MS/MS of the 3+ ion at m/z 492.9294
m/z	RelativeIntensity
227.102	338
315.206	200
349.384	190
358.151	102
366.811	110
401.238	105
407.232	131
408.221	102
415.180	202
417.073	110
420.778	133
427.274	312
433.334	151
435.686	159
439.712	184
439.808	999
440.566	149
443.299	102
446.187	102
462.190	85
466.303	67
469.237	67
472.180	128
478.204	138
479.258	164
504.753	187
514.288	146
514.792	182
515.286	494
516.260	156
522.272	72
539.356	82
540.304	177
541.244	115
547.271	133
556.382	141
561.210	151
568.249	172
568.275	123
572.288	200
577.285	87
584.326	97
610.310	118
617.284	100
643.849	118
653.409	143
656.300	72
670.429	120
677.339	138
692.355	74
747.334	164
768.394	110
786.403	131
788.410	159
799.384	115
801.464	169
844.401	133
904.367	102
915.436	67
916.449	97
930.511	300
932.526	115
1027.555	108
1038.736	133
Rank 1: [Carbamyl]-FKMPEMNIKAPK
Est. probability: 75%
Alternative assignments: FK[Carbamyl]MPEMNIKAPK (10%)
Observed mass: 1475.766 Da
Assigned peaks (first sequence):
| m/z | ion |
|---|---|
| 315.206 | y3 |
| 443.299 | y4 |
| 556.382 | y5 |
| 670.429 | y6 |
| 801.464 | y7 |
| 401.238 | y7^2 |
| 930.511 | y8 |
| 1027.555 | y9 |
| 514.288 | y9^2 |
| 643.849 | y11^2 |
| 547.271 | b4 |
| 539.356 | y5-NH3 |
| 653.409 | y6-NH3 |
| 904.367 | b7-NH3 |
| 514.792 | y9^2 isotope |

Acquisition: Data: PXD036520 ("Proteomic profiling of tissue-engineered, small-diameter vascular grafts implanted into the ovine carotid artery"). The sample was sourced from Ovis aries. The digestion used trypsin. MS/MS acquired on timsTOF Pro.